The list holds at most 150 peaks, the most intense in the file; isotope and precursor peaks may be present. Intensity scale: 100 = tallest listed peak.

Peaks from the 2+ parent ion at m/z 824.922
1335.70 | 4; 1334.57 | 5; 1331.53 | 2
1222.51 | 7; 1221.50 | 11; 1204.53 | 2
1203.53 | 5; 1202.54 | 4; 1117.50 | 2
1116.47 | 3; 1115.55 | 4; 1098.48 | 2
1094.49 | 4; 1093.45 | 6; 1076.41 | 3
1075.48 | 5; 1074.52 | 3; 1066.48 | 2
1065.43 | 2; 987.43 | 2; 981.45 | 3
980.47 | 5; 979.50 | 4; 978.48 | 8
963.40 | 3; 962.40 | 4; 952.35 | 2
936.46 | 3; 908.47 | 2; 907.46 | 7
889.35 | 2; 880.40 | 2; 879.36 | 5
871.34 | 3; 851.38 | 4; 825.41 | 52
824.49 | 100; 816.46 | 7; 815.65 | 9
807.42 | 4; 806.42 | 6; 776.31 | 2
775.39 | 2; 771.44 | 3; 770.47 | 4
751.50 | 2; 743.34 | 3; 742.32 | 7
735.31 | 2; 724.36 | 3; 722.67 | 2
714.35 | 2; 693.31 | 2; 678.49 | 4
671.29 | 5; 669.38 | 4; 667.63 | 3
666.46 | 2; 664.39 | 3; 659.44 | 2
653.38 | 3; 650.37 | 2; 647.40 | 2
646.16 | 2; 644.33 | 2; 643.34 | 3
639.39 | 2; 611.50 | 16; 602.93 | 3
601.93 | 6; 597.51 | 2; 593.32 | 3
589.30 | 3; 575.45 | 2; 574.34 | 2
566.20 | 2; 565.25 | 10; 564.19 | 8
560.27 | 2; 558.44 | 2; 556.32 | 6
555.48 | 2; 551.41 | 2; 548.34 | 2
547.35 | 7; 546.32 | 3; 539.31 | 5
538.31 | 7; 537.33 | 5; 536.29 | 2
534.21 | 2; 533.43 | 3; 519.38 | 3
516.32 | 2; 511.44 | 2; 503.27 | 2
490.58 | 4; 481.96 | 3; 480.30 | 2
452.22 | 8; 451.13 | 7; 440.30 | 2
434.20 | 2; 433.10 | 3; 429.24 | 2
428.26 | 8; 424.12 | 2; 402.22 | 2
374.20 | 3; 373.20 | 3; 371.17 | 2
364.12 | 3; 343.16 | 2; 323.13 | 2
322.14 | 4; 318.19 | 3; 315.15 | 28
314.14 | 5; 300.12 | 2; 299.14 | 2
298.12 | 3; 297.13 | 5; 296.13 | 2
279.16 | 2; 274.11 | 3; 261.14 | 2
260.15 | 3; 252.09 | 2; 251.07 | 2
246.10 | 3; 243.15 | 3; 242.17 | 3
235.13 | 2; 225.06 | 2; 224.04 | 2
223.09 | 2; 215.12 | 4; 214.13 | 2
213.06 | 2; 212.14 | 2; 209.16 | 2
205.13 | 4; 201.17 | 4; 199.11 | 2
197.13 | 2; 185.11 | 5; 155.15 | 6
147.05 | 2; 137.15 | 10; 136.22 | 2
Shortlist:
1. FGLESHAHTIQIC(cam)K(+8)	secure, 99%
Chemical formula: C66[13C]6H113N19[15N]2O21S | Monoisotopic mass: 1647.8283 Da | Explained intensity: 37% | Backbone bonds with an ion: 13 of 13 | Observed mass: 1647.829 Da | Residues whose order the peaks leave open: none
Fragment assignments:
y1-H2O	137.15
y1	155.15
b2	205.13
y2-H2O	297.13
b3-H2O	300.12
y2	315.15
b3	318.19
y3	428.26
b5-H2O	516.32
b5	534.21
y4-H2O	538.31
y4	556.32
y9^2	558.44
y10^2	601.93
b11^2	611.50
a6	643.34
y11^2	666.46
y5	669.38
b6	671.29
b7-H2O	724.36
b7	742.32
b7 M+1	743.34
y13^2	751.50
y6	770.47
precursor-H2O^2	815.65
b8	879.36
b8 M+1	880.40
y7	907.46
y7 M+1	908.47
b9-H2O	962.40
b9-H2O M+1	963.40
y8	978.48
y8 M+1	979.50
b9	980.47
b9 M+1	981.45
b10-H2O	1075.48
b10-H2O M+1	1076.41
b10	1093.45
b10 M+1	1094.49
y9-NH3	1098.48
y9	1115.55
y9 M+1	1116.47
y10	1202.54
b11-H2O	1203.53
b11	1221.50
b11 M+1	1222.51
b12	1334.57
b12 M+1	1335.70

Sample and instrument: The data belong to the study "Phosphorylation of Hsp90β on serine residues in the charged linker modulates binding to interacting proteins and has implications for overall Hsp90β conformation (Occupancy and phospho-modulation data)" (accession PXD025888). Sample organism: Homo sapiens. MS used: Orbitrap Fusion. The fragment scans are low resolution (about ±0.5 m/z).